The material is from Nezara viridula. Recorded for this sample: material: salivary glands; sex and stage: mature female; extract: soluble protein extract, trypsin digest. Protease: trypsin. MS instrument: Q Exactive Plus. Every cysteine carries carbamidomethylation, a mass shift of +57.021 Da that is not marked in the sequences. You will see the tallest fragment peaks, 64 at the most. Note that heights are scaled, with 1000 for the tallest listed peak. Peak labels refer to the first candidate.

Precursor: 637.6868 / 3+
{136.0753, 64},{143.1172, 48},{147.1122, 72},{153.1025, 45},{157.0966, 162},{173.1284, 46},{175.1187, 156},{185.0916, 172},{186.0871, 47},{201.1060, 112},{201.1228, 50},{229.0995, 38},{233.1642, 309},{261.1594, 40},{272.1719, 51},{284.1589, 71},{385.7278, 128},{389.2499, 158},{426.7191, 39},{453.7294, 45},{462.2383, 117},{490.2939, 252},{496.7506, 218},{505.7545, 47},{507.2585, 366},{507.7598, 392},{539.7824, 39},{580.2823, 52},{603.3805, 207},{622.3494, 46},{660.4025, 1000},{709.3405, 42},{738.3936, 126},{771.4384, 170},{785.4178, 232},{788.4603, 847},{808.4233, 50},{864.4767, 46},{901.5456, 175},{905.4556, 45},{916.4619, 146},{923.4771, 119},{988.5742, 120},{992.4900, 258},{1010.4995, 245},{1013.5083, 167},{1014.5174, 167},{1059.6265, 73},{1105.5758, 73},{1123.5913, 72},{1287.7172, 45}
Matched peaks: 175.1187 y1, 389.2499 y3, 490.2939 y4, 603.3805 y5, 660.4025 y6, 788.4603 y7, 901.5456 y8, 988.5742 y9, 185.0916 b2, 284.1589 b3, 738.3936 b7, 426.7191 b8++, 923.4771 b9, 462.2383 b9++, 1010.4995 b10, 505.7545 b10++, 1123.5913 b11, 771.4384 y7-NH3, 385.7278 y7-H2O++, 905.4556 b9-H2O, 453.7294 b9-NH3++, 992.4900 b10-H2O, 496.7506 b10-H2O++, 1105.5758 b11-H2O, 157.0966 a2, 173.1284 SI-CO internal, 186.0871 NA internal, 201.1228 SI internal
Shortlist:
- SPVFGHLNASIQGLTTIR, probability 99%
PTMs: none
Elemental formula: C85H139N25O25
Calculated mass: 1910.0374 Da
Precursor mass error: +0.6 ppm
Explained intensity: 66%
Cleavages seen: 12 of 17
Source protein: Uncharacterized protein (NEZAVI_LOCUS12240, A0A9P0MT76)
Protein's organism: Nezara viridula
Measured neutral mass: 1910.039 Da
Residues the ladder does not order: S1-P2, F4-L7, T16-I17